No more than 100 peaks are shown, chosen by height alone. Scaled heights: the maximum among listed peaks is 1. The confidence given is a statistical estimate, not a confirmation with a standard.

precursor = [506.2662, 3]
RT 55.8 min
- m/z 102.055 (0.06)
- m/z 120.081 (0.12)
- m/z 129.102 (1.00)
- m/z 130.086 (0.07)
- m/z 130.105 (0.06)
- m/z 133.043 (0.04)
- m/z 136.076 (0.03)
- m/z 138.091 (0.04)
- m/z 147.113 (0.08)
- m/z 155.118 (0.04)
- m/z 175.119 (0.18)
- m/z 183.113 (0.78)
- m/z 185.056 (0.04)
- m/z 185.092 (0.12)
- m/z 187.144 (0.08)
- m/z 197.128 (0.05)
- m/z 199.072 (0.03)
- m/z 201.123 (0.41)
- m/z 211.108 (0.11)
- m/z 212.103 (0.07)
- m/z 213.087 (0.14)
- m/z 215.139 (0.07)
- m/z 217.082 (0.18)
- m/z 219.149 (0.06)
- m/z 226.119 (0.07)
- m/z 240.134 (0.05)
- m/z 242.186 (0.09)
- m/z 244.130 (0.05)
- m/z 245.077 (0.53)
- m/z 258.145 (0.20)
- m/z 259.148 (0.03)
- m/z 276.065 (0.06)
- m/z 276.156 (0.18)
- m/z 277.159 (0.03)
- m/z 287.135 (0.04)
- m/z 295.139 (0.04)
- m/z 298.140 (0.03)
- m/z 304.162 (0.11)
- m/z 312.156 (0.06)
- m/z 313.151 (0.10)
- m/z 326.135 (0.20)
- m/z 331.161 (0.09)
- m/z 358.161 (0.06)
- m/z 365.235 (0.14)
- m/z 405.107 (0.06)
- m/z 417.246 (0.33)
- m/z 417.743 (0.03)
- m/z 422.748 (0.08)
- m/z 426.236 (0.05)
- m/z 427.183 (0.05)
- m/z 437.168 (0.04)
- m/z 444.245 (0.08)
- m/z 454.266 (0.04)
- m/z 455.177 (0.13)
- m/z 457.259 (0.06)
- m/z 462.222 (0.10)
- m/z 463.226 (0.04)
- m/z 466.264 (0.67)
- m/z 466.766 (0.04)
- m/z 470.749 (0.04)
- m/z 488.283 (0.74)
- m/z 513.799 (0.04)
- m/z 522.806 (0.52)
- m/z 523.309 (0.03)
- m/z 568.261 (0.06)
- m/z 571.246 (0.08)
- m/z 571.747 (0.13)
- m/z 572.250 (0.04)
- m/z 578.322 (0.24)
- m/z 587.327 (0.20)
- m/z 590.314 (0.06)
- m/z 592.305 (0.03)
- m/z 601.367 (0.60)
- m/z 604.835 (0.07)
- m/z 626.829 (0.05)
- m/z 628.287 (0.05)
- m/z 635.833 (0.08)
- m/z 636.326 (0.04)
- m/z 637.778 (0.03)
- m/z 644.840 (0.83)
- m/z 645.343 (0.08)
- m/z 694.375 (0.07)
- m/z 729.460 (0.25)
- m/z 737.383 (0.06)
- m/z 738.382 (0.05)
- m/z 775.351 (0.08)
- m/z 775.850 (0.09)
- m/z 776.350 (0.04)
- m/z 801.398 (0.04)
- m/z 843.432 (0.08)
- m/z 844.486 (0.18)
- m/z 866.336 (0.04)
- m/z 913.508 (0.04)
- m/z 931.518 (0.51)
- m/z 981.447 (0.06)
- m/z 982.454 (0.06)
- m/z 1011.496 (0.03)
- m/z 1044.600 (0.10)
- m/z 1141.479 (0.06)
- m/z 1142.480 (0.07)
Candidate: EVDEISDKLALER (confidence 0.99)
Molecular formula: C64H109N17O25 | Bonds covered: 12 of 12 | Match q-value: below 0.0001 | Protein match: SLH domain-containing protein (KIW84_022914, A0A9D4YFH8) | Residues: 443-455 | Protein's organism: Pisum sativum | Precursor neutral mass: 1515.777 Da
Annotated peaks:
102.055 a1
175.119 y1
201.123 a2
211.108 b2-H2O
217.082 DE-CO internal
242.186 KL internal
244.130 DK internal
245.077 DE internal
287.135 y2-NH3
304.162 y2
313.151 SDK-H2O internal
326.135 b3-H2O
331.161 SDK internal
358.161 DEI internal
365.235 y6++
417.246 y3
422.748 y7++
444.245 ISDK internal
455.177 b4-H2O
457.259 y8-H2O++
466.264 y8++
466.766 y8++ isotope
488.283 y4
513.799 y9-H2O++
522.806 y9++
523.309 y9++ isotope
568.261 b5-H2O
578.322 y10-H2O++
587.327 y10++
601.367 y5
635.833 y11-H2O++
636.326 y11-NH3++
644.840 y11++
645.343 y11++ isotope
694.375 y12++
729.460 y6
844.486 y7
913.508 y8-H2O
931.518 y8
1011.496 b9-H2O
1044.600 y9

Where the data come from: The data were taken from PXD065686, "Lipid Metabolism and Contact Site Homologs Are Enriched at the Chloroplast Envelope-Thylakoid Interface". Species: Lathyrus oleraceus. The sample: material: chloroplast membrane fraction; extract: sucrose gradient membrane fraction, in-gel tryptic digest. Digest: trypsin. The peptides were measured on Orbitrap Eclipse.